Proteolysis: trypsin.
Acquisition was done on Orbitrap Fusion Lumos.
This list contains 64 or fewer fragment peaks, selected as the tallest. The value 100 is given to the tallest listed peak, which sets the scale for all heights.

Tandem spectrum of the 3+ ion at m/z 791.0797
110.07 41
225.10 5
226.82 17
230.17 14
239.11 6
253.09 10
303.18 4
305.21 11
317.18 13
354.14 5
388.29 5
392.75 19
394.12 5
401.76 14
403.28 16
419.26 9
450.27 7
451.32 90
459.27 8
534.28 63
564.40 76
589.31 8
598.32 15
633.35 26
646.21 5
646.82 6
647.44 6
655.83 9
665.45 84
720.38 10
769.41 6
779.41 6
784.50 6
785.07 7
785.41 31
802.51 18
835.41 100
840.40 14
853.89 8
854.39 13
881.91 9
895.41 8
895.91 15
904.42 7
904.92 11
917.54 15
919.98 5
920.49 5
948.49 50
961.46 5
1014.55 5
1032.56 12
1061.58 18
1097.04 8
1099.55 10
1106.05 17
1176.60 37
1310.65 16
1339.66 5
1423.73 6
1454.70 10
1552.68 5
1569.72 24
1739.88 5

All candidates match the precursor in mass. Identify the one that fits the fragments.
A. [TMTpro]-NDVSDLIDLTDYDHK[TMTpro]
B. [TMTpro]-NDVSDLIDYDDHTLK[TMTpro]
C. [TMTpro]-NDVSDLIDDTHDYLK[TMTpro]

B

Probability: 99%
Annotated peaks:
mz,ion
835.41,b5
451.32,y1
665.45,y3
564.40,y2
534.28,b2
948.49,b6
110.07,imm H
1176.60,b8
785.41,precursor-17(3+)
633.35,b3
1569.72,b11
392.75,y4-18(2+)
802.51,y4
1061.58,b7
1310.65,y8
598.32,y7(2+)
917.54,y5
895.91,b13-17(2+)
401.76,y4(2+)
854.39,b12(2+) isotope
1032.56,y6
904.92,b13(2+) isotope
305.21,whole tag
720.38,b4
1454.70,b10
253.09,DH internal
419.26,b1
655.83,y8(2+)
895.41,b13-18(2+)
853.89,b12(2+)
589.31,y7-18(2+)
459.27,y5(2+)
450.27,y5-18(2+)
904.42,b13(2+)
785.07,precursor-18(3+)
239.11,HT internal
1423.73,y9
646.82,y8-18(2+)
647.44,y3-18
784.50,y4-18
225.10,DH-28 internal
394.12,DYD internal
354.14,DHT internal
920.49,a6
1339.66,b9
1014.55,y6-18